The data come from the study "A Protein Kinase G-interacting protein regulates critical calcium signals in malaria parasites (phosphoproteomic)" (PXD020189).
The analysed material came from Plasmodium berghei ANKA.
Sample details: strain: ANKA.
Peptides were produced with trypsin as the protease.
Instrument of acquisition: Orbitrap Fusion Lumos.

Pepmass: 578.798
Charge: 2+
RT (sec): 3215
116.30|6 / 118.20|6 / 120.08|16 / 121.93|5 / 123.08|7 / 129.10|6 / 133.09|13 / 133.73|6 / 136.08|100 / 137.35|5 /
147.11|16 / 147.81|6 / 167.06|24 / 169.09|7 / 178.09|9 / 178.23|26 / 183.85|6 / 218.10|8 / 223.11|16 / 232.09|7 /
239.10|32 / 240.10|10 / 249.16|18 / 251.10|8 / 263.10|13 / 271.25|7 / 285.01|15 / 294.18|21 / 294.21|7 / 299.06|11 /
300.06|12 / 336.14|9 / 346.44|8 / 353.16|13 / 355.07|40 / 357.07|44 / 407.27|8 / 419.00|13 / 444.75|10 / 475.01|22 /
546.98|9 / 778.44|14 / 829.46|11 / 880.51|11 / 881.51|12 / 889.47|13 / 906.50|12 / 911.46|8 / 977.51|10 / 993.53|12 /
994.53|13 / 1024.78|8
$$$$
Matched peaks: 147.11: y1 +K, 294.18: y2 +F, 407.27: y3 +I, 778.44: y6 +EEL, 906.50: y7 +Q, 993.53: y8 +S, 251.10: b2 +YS, 129.10: y1-H2O, 889.47: y7-NH3, 444.75: y7-H2O++, 223.11: a2, 120.08: imm F, 136.08: imm Y, 994.53: y8 13C
First choice: YSQEELIFK [very high]
Monoisotopic mass: 1155.5812 Da
Explained intensity: 36%
Cleavages seen: 6 of 8
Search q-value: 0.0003
Source protein: Uncharacterized protein (PBANKA_1138800, A0A509APY4)
Species: Plasmodium berghei